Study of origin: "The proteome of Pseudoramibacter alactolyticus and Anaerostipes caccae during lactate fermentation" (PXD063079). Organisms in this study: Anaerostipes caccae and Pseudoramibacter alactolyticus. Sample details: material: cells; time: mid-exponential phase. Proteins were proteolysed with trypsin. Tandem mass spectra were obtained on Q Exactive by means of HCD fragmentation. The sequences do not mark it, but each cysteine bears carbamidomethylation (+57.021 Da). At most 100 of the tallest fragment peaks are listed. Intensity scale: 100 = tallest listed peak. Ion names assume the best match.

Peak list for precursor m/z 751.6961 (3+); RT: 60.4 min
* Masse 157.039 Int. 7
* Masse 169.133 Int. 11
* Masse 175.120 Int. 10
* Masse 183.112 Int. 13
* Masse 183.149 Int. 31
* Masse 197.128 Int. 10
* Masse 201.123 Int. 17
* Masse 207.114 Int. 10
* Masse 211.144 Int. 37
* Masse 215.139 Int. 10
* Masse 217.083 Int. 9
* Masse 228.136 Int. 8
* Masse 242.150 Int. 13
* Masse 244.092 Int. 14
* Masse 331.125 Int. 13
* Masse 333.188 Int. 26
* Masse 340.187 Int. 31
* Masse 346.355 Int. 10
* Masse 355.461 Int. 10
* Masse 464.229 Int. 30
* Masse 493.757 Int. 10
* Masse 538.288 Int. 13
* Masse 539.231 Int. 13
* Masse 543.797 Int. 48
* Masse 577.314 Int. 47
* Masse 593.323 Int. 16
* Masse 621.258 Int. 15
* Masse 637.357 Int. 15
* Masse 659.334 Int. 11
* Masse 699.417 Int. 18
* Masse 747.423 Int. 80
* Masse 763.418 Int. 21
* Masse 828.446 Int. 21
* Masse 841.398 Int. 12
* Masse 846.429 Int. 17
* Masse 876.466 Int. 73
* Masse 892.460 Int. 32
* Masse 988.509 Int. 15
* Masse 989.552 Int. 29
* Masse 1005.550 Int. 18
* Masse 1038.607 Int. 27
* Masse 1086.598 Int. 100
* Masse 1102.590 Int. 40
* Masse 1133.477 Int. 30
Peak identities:
  175.120 y1
  333.188 y3
  464.229 y4
  577.314 y5
  747.423 y7
  876.466 y8
  989.552 y9
  1102.590 y10
  244.092 b3
  331.125 b4
  593.323 y11-H2O^2+
  846.429 y16-NH3^2+
  1133.477 b12-H2O
  197.128 internal LT-H2O
  215.139 internal LT
  217.083 internal ES
Likeliest peptide: GGESVDTSM(ox)GLTP(ox)LEGLIMGTR - high
Mods: oxidation on M9 and oxidation on P13; Elemental formula: C92H157N25O36S2; Error: +0.0 ppm; Precursor neutral mass: 2252.066 Da; Order not shown by the fragments: G1-E3, V5-T12, G16-L17, G20-T21